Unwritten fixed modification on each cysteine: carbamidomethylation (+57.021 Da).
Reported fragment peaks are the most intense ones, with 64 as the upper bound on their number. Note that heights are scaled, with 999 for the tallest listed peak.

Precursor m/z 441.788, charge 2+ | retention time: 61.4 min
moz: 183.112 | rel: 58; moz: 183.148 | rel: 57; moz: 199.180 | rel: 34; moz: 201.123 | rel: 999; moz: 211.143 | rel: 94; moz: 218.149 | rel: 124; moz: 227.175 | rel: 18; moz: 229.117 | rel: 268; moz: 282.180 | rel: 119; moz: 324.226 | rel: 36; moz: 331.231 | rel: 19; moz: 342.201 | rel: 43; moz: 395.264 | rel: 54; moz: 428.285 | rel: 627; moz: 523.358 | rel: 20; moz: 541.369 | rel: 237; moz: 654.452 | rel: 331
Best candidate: DLLLPLAK (99%)
Explained intensity: 98%
Bond coverage: 5 of 7
Residues whose order the peaks leave open: D1-L2, A7-K8
Fragment assignments: internal LP-28 (183.148); internal LL-28 (199.180); a_2 (201.123); internal LP (211.143); y_2 (218.149); internal LL (227.175); b_2 (229.117); internal PLA (282.180); internal LLP (324.226); y_3 (331.231); b_3 (342.201); internal LPLA (395.264); y_4 (428.285); y_5 (541.369); y_6 (654.452)

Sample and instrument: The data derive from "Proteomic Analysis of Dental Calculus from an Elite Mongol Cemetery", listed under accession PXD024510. The sample: organism: Homo sapiens; material: dental calculus (archaeological); extract: SP3 protein extraction, trypsin digest. Enzyme used for proteolysis: trypsin. MS instrument: Q Exactive.